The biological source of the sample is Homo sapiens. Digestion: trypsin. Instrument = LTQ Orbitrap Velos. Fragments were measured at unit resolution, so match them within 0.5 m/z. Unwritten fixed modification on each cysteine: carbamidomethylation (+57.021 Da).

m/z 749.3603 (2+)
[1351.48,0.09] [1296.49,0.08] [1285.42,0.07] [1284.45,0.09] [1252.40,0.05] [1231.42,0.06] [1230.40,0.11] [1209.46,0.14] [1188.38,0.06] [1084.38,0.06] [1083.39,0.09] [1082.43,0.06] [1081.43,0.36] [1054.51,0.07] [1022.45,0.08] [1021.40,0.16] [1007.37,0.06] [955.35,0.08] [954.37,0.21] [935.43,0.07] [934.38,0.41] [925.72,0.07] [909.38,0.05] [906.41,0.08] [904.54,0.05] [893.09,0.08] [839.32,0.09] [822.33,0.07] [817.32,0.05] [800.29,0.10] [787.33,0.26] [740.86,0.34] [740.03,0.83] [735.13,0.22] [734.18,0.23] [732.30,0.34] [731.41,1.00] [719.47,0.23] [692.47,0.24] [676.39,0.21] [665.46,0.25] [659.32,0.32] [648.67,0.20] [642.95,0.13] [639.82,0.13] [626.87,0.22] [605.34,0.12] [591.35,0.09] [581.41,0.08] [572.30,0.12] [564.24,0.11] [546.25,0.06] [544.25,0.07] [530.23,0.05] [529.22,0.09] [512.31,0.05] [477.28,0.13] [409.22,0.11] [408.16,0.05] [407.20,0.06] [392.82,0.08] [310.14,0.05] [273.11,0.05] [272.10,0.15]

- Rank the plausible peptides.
  NSSQFFQSYVER(+6) (0.90)

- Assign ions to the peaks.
  740.03  precursor-H2O++
934.38  y7+
1081.43  y8+
659.32  y5+
787.33  y6+
692.47  y11++
648.67  y10++
272.10  b3-NH3+
1209.46  y9+
639.82  y10-H2O++
572.30  y4+
605.34  y9++
409.22  y3+
564.24  b5+
839.32  b7+
1296.49  y10+
822.33  b7-NH3+
935.43  y7+ isotope
546.25  b5-H2O+
1188.38  b10+
1082.43  y8+ isotope
909.38  b8-NH3+
310.14  y2+